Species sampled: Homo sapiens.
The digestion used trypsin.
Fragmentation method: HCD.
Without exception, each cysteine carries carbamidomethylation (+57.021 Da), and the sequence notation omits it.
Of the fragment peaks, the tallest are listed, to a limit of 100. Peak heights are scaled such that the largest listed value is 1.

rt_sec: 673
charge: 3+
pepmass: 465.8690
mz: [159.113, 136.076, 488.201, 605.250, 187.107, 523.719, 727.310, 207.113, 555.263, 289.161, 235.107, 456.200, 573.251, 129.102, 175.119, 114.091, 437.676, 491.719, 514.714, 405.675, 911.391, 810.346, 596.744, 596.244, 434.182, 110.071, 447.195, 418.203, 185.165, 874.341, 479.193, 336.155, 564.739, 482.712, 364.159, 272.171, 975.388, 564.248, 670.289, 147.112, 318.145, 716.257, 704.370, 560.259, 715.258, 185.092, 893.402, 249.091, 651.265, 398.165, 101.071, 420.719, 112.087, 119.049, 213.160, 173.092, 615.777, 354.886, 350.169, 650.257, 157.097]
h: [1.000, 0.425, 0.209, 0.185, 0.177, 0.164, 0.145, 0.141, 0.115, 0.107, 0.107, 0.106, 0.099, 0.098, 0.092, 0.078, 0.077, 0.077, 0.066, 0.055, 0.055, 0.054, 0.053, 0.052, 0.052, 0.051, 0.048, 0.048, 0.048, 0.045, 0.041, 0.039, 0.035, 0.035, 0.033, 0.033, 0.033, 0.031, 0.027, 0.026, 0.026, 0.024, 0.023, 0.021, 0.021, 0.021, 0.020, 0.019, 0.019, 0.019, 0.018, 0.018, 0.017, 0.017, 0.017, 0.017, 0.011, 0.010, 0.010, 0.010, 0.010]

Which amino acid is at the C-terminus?
R = arginine.

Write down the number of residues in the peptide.
The peptide is 12 residues long.

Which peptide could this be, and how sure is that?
{"SVYATM[+15.9949]GDHENR": "99%"}

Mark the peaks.
110.071 is immonium H; 112.087 is immonium R-NH3; 136.076 is immonium Y; 159.113 is a2; 173.092 is internal-AT; 175.119 is y1; 187.107 is b2; 207.113 is internal-YA-CO; 235.107 is internal-YA; 249.091 is internal-TM[+15.9949]; 289.161 is y2; 318.145 is internal-YAT-H2O; 336.155 is internal-YAT; 350.169 is b3; 364.159 is y6^2; 405.675 is y7-CH4SO^2; 418.203 is y3; 437.676 is y7^2; 456.200 is y8-CH4SO^2; 479.193 is y8-H2O^2; 488.201 is y8^2; 491.719 is y9-CH4SO^2; 514.714 is y9-H2O^2; 523.719 is y9^2; 555.263 is y4; 573.251 is y10-CH4SO^2; 596.244 is y10-H2O^2; 596.744 is y10-H2O^2 M+1; 605.250 is y10^2; 670.289 is y5; 727.310 is y6; 810.346 is y7-CH4SO; 874.341 is y7; 911.391 is y8-CH4SO; 975.388 is y8

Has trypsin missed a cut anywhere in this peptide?
Count: 0.

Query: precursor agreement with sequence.
Calculated m/z: 465.8701; error: -2.4 ppm.

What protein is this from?
Msx2-interacting protein (SPEN, Q96T58), residues 1906 to 1917.

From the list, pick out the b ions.
b2 and b3.